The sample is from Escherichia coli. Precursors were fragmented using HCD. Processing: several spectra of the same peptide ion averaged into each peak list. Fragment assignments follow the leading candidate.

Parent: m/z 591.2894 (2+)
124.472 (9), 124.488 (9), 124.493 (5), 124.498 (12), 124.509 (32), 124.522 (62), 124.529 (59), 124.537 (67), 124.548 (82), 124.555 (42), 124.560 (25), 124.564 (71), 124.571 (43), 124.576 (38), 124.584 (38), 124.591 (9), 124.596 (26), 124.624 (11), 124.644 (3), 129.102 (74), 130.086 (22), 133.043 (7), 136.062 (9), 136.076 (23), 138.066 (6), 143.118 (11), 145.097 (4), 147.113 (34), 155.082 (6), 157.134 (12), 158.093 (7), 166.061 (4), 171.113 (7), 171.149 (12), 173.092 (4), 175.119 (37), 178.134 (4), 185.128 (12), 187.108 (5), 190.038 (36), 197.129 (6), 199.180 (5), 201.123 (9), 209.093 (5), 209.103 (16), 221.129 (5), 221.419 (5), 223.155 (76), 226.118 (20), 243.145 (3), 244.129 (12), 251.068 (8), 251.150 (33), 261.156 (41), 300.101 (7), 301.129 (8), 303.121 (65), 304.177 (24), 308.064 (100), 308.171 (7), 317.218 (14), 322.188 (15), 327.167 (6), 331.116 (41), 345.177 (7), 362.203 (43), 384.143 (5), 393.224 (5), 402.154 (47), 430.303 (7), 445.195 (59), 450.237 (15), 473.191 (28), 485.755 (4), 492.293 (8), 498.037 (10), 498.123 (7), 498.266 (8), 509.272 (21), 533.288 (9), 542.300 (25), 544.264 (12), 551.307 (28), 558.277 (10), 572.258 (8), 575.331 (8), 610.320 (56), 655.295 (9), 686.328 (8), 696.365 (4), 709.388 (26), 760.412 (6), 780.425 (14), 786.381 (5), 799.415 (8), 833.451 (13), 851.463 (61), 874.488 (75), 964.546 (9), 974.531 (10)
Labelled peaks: 129.102 (y1-H2O), 303.121 (a2), 851.463 (y8), 445.195 (a4), 610.320 (y5), 402.154 (b3), 362.203 (y3), 261.156 (y2), 331.116 (b2), 190.038 (a1), 147.113 (y1), 473.191 (b4), 709.388 (y6), 542.300 (prec-H3PO4²⁺), 130.086 (y1-NH3), 509.272 (y4), 780.425 (y7), 833.451 (y8-H2O), 544.264 (a5), 244.129 (y2-NH3), 964.546 (y9), 655.295 (b6-H2O), 572.258 (b5), 345.177 (y3-NH3), 384.143 (b3-H2O), 243.145 (y2-H2O)
Proposed sequence: H[Phospho]IAAVTFTNK (99%)
Modified residues: phosphorylation on H1; Monoisotopic mass: 1180.5642 Da; Organism: Escherichia coli; Order not fixed by the main ion series: none